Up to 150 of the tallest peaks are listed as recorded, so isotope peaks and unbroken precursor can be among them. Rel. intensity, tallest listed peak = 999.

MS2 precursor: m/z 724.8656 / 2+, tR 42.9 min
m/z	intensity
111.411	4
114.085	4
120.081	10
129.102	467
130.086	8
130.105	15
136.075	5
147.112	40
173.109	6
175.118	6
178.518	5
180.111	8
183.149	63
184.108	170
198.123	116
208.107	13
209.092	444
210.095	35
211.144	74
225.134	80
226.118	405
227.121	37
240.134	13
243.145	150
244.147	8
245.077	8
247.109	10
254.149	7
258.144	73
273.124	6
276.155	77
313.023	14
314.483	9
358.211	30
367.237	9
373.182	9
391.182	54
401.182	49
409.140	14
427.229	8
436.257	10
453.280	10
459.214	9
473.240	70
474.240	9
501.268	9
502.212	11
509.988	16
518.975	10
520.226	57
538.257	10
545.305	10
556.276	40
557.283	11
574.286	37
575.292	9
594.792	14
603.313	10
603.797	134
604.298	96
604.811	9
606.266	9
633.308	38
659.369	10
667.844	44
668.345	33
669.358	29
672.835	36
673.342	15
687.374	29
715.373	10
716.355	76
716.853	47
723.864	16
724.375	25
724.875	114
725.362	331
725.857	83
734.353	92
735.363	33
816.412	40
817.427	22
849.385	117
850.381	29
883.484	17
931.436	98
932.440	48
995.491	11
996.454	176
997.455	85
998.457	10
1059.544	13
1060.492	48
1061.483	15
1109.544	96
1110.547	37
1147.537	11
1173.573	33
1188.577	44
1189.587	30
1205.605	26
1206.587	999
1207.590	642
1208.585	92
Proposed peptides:
1) NKPLFDTIQ(+0.98)DEK (confidence 0.99)
Modifications: deamidation on Q9; Elemental formula: C64H101N15O23; Backbone bonds with an ion: 11 of 11; From protein: Organic anion transporter 7 (SLC22A9, Q8IVM8); Protein positions: 521-532; Measured neutral mass: 1447.717 Da
Peak assignments: y1 +K (147.112); y2 +E (276.155); y3 +D (391.182); y4 +Q(+0.98) (520.226); y5 +I (633.308); y6 +T (734.353); y7 +D (849.385); y8 +F (996.454); y9 +L (1109.544); y10 +P (1206.587); y10++ (603.797); y11++ +K (667.844); b2 +NK (243.145); b4 +PL (453.280); b6 +FD (715.373); b7 +T (816.412); b10 +IQ(+0.98)D (1173.573); y1-H2O (129.102); y1-NH3 (130.086); y2-H2O (258.144); y4-H2O (502.212); y10-H2O (1188.577); y10-H2O++ (594.792); b2-H2O (225.134); b2-NH3 (226.118); b4-NH3 (436.257); precursor-NH3++ (716.355); internal PL-CO (183.149); internal PL (211.144); internal Q(+0.98)D (245.077); internal PLF (358.211); internal PLFD (473.240); internal PLFDT (574.286); internal PLFDTI (687.374); F immonium (120.081); y1-H2O isotope (130.105); b2-NH3 isotope (227.121); b2 isotope (244.147); internal PLFD isotope (474.240); internal PLFDT isotope (575.292); y10++ isotope (604.298); y11++ isotope (668.345); precursor-NH3++ isotope (716.853); y6 isotope (735.363); y7 isotope (850.381); y8 isotope (997.455); y8 2nd isotope (998.457); y9 isotope (1110.547); y10-H2O isotope (1189.587); y10 isotope (1207.590); y10 2nd isotope (1208.585)

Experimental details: The origin of the sample is Homo sapiens. Enzymatic digestion was performed using trypsin. Ions fragmented via HCD.